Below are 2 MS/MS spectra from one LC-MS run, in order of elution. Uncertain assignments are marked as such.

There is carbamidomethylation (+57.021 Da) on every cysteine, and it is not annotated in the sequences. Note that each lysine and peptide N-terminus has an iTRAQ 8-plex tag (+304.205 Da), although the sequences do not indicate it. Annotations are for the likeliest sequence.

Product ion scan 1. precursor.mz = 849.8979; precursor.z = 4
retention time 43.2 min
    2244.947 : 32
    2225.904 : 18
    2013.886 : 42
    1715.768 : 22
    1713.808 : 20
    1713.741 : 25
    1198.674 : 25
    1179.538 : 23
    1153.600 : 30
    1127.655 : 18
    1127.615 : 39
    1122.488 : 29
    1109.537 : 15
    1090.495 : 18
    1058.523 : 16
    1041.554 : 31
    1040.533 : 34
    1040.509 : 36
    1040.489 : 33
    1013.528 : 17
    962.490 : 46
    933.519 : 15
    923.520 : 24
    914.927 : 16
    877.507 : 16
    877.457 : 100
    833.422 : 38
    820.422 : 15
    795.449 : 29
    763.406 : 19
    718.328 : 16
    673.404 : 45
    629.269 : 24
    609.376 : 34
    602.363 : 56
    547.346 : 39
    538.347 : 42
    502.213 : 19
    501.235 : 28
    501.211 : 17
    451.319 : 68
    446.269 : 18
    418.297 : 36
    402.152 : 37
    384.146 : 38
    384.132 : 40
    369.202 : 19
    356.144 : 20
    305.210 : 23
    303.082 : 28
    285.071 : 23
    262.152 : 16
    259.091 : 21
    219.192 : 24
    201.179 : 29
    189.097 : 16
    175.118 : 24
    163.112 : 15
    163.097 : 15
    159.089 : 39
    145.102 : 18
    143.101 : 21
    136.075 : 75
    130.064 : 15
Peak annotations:
877.46 → b6
136.08 → imm. Y
602.36 → y6
962.49 → y9
673.40 → y7
2013.89 → y17
159.09 → imm. W
547.35 → b2
833.42 → y8
1040.51 → b7
418.30 → b1
1153.60 → b8
1122.49 → y19 2+
1713.74 → y15
175.12 → y1
305.21 → intact tag
763.41 → b4
446.27 → y4
262.15 → y2
820.42 → b5
1109.54 → y10
Suggested sequence: IESEGGYIETWNPNNQEFECAGVALSR with a sodium ion in place of a proton (+21.982 Da) (unlocalised), probability 45%; alternatively LESEGGYIETWNPNNQEFECAGVALSR with a sodium ion in place of a proton (+21.982 Da) (unlocalised), probability 45%
The I/L forms fit the peaks equally well.

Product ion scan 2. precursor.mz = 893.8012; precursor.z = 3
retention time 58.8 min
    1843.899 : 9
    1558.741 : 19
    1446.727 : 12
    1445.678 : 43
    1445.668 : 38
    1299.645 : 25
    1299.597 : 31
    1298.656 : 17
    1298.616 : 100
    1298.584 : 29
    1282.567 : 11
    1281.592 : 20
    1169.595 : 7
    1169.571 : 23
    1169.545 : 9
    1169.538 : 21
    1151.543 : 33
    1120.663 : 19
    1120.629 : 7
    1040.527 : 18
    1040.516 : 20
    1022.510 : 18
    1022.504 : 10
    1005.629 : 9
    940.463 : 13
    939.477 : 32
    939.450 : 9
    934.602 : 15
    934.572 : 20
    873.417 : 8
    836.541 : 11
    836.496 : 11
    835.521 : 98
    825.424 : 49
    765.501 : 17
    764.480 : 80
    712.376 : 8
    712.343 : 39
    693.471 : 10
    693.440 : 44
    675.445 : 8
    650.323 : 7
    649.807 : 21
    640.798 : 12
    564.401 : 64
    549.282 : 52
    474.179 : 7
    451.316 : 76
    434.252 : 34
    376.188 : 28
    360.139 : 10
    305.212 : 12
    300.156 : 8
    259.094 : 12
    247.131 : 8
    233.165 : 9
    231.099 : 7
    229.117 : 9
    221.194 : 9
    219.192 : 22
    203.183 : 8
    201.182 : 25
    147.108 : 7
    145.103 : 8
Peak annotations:
1298.62 → b8
835.52 → y5
764.48 → y4
451.32 → y1
564.40 → y2
549.28 → b2
825.42 → b4
693.44 → y3
1445.68 → b9
712.34 → b3
434.25 → b1
1151.54 → b7-H2O
939.48 → b5
376.19 → int FID
1169.57 → b7
1281.59 → b8-NH3
1040.52 → b6
1558.74 → b10
1120.66 → y8
1022.51 → b6-H2O
934.60 → y6
305.21 → intact tag
259.09 → int EE
360.14 → int TEE
1843.90 → b13
229.12 → int ID
1005.63 → y7
675.45 → y3-H2O
300.16 → int IDA
231.10 → int TE
Suggested sequence: EN(deam)YLNTEEFIDAVAAELK as its M+1 isotope, probability 90%
Formula: C106[13C]14H188N26[15N]2O40 | Order not fixed by the main ion series: none

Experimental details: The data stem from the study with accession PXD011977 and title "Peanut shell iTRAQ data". Sample organism: Arachis hypogaea. Peptides were produced with trypsin as the protease. The instrument was TripleTOF 5600.